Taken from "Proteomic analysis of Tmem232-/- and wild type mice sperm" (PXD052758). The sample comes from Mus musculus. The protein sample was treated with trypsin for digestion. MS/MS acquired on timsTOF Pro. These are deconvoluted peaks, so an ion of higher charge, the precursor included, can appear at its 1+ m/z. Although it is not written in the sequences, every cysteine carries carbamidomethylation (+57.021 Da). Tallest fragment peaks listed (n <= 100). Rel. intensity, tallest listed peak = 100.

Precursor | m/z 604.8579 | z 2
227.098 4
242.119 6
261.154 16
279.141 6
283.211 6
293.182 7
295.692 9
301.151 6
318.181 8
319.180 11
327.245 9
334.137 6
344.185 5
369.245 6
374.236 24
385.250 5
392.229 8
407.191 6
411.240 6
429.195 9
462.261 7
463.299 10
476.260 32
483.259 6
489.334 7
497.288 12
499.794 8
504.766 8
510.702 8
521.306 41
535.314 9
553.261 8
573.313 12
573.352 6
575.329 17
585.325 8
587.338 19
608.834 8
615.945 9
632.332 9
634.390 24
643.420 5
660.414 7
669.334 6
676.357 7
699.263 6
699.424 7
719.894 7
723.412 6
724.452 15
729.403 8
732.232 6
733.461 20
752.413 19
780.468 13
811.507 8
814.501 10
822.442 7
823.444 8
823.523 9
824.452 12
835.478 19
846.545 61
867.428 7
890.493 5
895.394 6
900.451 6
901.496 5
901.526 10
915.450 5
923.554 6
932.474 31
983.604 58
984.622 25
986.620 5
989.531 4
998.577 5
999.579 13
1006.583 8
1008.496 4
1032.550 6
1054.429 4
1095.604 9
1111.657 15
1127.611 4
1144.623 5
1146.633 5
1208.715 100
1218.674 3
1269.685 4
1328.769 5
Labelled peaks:
ion	m/z
y3	261.154
y4	374.236
y5	521.306
y6	634.390
y7	733.461
y8	846.545
y9	983.604
y10	1111.657
b4	476.260
b5	575.329
b7	835.478
parent	1208.715
internal-FLG	318.181
internal-HLVL	463.299
Best candidate: PQHLVLFLGGK
Chance of being right: 99%
Competing matches: none close
PTMs: none
Molecular formula: C58H93N15O13
Precursor mass error: -5.4 ppm
Cleavages seen: 8 of 10
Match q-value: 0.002
Species: Mus musculus
Observed mass: 1207.701 Da